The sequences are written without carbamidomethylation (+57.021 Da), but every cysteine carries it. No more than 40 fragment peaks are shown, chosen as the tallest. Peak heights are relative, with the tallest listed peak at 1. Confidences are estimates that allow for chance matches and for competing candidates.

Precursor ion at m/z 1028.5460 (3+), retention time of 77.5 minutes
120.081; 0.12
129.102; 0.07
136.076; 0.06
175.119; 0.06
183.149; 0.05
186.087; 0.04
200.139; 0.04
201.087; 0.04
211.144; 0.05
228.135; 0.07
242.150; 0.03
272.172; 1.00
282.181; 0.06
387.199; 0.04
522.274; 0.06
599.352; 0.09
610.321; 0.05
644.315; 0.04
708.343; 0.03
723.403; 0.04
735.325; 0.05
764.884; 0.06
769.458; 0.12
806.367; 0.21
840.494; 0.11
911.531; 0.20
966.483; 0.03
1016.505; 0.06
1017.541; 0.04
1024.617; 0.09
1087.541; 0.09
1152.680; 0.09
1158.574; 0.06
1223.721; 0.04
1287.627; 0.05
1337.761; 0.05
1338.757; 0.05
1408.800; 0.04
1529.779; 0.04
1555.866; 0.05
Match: KQEDSFAPLAAEQLFANAQIAAGIIVDPR
Est. probability: 0.99
Could also be: -
Modified residues: none
Chemical formula: C138H219N37O43
Calculated mass: 3082.6087 Da
Mass error: +2.4 ppm
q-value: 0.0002
Measured neutral mass: 3082.616 Da
Fragment annotation:
y2: 272.17
b7: 806.37
y9: 911.53
b2-H2O^2: 120.08
y7: 769.46
y8: 840.49
y11: 1152.68
y10: 1024.62
b10: 1087.54
y5: 599.35
b9: 1016.51
b11: 1158.57
int(APL): 282.18
y1: 175.12
b14^2: 764.88
int(PLAAEQ): 610.32
y13 iso1: 1338.76
y13: 1337.76
b12: 1287.63
int(PL): 211.14
int(PL-CO): 183.15
b6: 735.33
y15: 1555.87
y3: 387.20
y14: 1408.80
y12: 1223.72
b12^2: 644.32
int(AN): 186.09
int(AE): 201.09
int(QL): 242.15
b18^2: 966.48
b13^2: 708.34

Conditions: Proteins were proteolysed with trypsin. Fragmentation by HCD; spectra measured on Orbitrap Exploris 480.